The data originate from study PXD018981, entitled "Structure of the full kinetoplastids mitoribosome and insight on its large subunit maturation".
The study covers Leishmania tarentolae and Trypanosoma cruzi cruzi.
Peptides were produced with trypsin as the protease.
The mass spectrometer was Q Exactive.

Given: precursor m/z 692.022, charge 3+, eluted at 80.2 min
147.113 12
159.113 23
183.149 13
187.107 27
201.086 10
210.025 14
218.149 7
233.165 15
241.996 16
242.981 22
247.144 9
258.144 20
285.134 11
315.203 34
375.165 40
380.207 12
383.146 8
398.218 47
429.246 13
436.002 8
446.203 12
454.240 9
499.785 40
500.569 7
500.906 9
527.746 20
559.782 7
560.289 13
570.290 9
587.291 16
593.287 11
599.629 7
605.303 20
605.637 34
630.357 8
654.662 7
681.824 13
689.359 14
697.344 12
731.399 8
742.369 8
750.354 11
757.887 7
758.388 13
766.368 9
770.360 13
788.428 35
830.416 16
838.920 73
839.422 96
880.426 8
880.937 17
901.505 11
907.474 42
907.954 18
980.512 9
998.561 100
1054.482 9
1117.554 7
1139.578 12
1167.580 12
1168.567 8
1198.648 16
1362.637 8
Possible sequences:
#1 LFHPC(cam)RENIPLHMNPAK | 0.99
Modified residues: carbamidomethylation on C5
Calculated monoisotopic mass: 2073.0401 Da
Explained intensity: 49%
Bonds covered: 10 of 16
Neutral mass: 2073.044 Da
Explained peaks: 839.422 = y14^2 iso1, 838.920 = y14^2, 398.218 = b3, 907.474 = y8, 315.203 = y3, 605.637 = y15^3 iso1, 605.303 = y15^3, 527.746 = b8^2, 830.416 = y14-17^2, 233.165 = a2, 689.359 = b11^2, 758.388 = b12^2 iso1, 560.289 = y5, 770.360 = int. PC(cam)RENI, 429.246 = y4, 147.113 = y1, 1139.578 = a9, 380.207 = b3-18, 1167.580 = b9, 697.344 = y6, 593.287 = int. PLHMN, 454.240 = y8^2, 1054.482 = b8, 880.426 = b14^2, 383.146 = int. HMN, 757.887 = b12^2, 218.149 = y2